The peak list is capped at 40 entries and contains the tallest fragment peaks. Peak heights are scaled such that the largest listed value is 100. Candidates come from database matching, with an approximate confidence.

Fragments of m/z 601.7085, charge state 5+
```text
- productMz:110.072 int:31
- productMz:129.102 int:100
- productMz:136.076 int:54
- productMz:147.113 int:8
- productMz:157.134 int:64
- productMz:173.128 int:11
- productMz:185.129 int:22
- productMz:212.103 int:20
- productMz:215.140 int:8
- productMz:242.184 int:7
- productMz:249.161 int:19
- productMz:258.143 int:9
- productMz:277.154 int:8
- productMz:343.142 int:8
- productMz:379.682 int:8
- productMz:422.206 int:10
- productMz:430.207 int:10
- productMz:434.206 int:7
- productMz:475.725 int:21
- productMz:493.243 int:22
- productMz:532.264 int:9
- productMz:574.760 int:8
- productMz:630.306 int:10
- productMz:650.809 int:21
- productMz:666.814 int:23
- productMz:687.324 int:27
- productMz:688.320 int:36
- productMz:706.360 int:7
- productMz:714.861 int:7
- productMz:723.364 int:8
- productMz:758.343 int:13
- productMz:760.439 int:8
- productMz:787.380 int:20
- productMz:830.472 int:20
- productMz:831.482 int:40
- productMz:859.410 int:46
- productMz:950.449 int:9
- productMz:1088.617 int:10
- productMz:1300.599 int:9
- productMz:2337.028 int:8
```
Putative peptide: ALNDHHVYLEGTLLKPNMVTAGHAC(pam)TK, 0.75; alternatively something unlisted, 0.25
Precursor neutral mass: 3003.506 Da
Ion assignments: immonium H = 110.072 | y1-H2O = 129.102 | immonium Y = 136.076 | y1 = 147.113 | a2 = 157.134 | b2 = 185.129 | int PN = 212.103 | int TL = 215.140 | int LK = 242.184 | int YL-CO = 249.161 | int YL = 277.154 | int PNM = 343.142 | y7++ = 379.682 | y3 = 422.206 | y8++ = 430.207 | y12+++ = 434.206 | b8++ = 475.725 | y4 = 493.243 | b9++ = 532.264 | y5 = 630.306 | y12++ = 650.809 | b12-H2O++ = 666.814 | y6 = 687.324 | b6 = 688.320 | y13++ = 714.861 | b13-H2O++ = 723.364 | b7 = 787.380 | y8 = 859.410 | b8 = 950.449 | y12 = 1300.599

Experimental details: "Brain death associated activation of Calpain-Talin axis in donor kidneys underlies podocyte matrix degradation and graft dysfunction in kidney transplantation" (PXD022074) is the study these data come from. Sample from Homo sapiens. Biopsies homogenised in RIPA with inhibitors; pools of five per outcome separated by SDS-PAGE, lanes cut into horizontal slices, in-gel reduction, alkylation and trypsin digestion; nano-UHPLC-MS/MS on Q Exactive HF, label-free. Conditions of this sample: run type: fraction series; material: kidney cortex biopsy, pooled; fraction: gel slice 15. The proteins had been digested by trypsin. The peptides were measured on Q Exactive HF.